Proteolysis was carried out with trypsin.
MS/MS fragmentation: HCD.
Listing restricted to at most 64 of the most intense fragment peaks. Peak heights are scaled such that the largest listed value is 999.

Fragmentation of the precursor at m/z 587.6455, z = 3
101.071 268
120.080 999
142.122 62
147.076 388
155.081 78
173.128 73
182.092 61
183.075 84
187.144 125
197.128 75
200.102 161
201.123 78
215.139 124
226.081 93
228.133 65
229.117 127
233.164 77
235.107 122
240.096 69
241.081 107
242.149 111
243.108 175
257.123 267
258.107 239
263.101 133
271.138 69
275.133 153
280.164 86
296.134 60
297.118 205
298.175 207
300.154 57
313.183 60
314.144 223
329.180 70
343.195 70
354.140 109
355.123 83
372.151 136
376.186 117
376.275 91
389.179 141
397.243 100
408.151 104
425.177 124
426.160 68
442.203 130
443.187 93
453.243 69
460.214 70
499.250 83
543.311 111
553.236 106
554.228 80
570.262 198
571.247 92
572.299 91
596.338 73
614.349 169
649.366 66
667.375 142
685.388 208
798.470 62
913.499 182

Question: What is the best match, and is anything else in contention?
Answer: ITTVQAAIDFIQANQQ, 99%

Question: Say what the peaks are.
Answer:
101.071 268 Q immonium
120.080 999 F immonium
142.122 62 unassigned
147.076 388 y1
155.081 78 unassigned
173.128 73 internal TV-CO
182.092 61 unassigned
183.075 84 unassigned
187.144 125 a2
197.128 75 b2-H2O
200.102 161 internal QA
201.123 78 internal TV
215.139 124 b2
226.081 93 unassigned
228.133 65 internal VQ
229.117 127 internal ID
233.164 77 unassigned
235.107 122 internal DF-CO
240.096 69 unassigned
241.081 107 unassigned
242.149 111 internal IQ
243.108 175 internal NQ
257.123 267 y2-H2O
258.107 239 y2-NH3
263.101 133 internal DF
271.138 69 internal QAA
275.133 153 y2
280.164 86 unassigned
296.134 60 unassigned
297.118 205 unassigned
298.175 207 b3-H2O
300.154 57 internal AID
313.183 60 unassigned
314.144 223 internal QAN
329.180 70 internal TVQ
343.195 70 unassigned
354.140 109 unassigned
355.123 83 unassigned
372.151 136 y3-NH3
376.186 117 internal IDF
376.275 91 unassigned
389.179 141 y3
397.243 100 b4-H2O
408.151 104 unassigned
425.177 124 unassigned
426.160 68 unassigned
442.203 130 y4-H2O
443.187 93 y4-NH3
453.243 69 unassigned
460.214 70 y4
499.250 83 unassigned
543.311 111 b5
553.236 106 unassigned
554.228 80 unassigned
570.262 198 unassigned
571.247 92 y5-NH3
572.299 91 unassigned
596.338 73 b6-H2O
614.349 169 b6
649.366 66 unassigned
667.375 142 b7-H2O
685.388 208 b7
798.470 62 b8
913.499 182 b9

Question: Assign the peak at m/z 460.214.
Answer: m/z 460.214 represents y4, namely the last 4 residues (ANQQ), charge 1+.

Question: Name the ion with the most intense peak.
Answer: What appears at m/z 120.080 is F immonium, namely the immonium ion of phenylalanine.

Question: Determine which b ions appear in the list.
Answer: b2, b5, b6, b7, b8 and b9.

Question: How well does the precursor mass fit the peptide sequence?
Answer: m/z (calc) = 587.6441; error = +2.4 ppm.